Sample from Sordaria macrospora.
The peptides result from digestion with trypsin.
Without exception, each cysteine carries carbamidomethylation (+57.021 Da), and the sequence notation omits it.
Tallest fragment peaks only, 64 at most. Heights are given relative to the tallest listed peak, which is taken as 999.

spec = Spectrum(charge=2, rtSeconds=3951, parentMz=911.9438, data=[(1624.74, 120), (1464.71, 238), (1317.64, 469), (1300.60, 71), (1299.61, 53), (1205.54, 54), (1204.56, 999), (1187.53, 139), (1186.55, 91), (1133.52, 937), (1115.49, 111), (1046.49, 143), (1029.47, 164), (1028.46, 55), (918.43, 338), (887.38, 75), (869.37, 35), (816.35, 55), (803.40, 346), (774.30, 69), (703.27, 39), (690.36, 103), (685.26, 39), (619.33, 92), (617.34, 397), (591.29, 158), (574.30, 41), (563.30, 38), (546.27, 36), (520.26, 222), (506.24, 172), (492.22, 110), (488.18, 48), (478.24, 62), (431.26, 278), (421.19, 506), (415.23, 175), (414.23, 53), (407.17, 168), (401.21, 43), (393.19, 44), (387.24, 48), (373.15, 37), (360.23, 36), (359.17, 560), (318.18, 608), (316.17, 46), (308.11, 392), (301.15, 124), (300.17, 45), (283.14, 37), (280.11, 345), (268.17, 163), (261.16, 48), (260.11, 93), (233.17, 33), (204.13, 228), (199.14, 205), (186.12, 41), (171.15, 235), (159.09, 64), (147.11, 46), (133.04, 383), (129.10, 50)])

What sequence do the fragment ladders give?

The neutral mass is 1821.873 Da for the 2+ precursor at m/z 911.9438.

Series: y; read from: C-terminus; start: water plus a proton (19.018):
y1 147.11: +128.09 = K
y2 204.13: +57.02 = G
y3 318.18: +114.05 = N
y4 431.26: +113.08 = L/I
y5 617.34: +186.08 = W
y 803.40: +186.06 = a mass that would fit W, or A + D, or E + G
y 918.43: +115.03 = D
y 1046.49: +128.06 = Q
y 1133.52: +87.03 = S
y 1204.56: +71.04 = A
y 1317.64: +113.08 = L/I
y 1464.71: +147.07 = F
y 1624.74: +160.03 = C(+57.02)
Subtract the last y ion from the whole peptide (MH+): 198.14 = possibly V + V

Stepping through the b ions from the N-terminus, beginning from a proton (1.007):
b2 199.14: +198.13 = possibly V + V
b3 359.17: +160.03 = C(+57.02)
b4 506.24: +147.07 = F
b5 619.33: +113.09 = L/I
b6 690.36: +71.03 = A

Reading, N- to C-terminus: [gap 198.13]CFLASQD[gap 186.06]WLNGK (unresolved stretches are given as masses). I and L are not distinguished.

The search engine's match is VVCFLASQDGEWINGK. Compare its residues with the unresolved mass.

198.13: VV, 198.137 by calculation
186.06: GE, 186.064 by calculation
The whole peptide comes to 1821.872 Da, against 1821.873 measured.

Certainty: confident
Peaks accounted for: 147.11 = y(1) | 204.13 = y(2) | 318.18 = y(3) | 431.26 = y(4) | 617.34 = y(5) | 803.40 = y(7) | 918.43 = y(8) | 1046.49 = y(9) | 1133.52 = y(10) | 1204.56 = y(11) | 1317.64 = y(12) | 1464.71 = y(13) | 1624.74 = y(14) | 199.14 = b(2) | 359.17 = b(3) | 506.24 = b(4) | 619.33 = b(5) | 690.36 = b(6) | 129.10 = y(1)-H2O | 186.12 = y(2)-H2O | 301.15 = y(3)-NH3 | 414.23 = y(4)-NH3 | 1029.47 = y(9)-NH3 | 1186.55 = y(11)-H2O | 1187.53 = y(11)-NH3 | 1300.60 = y(12)-NH3 | 171.15 = a(2) | 478.24 = a(4) | 233.17 = int. FL-CO | 260.11 = int. VC | 261.16 = int. FL | 280.11 = int. CF-CO | 300.17 = int. WI | 308.11 = int. CF | 373.15 = int. GEW | 407.17 = int. VCF | 421.19 = int. CFL | 488.18 = int. DGEW | 520.26 = int. VCFL | 133.04 = C(cam) immonium | 159.09 = W immonium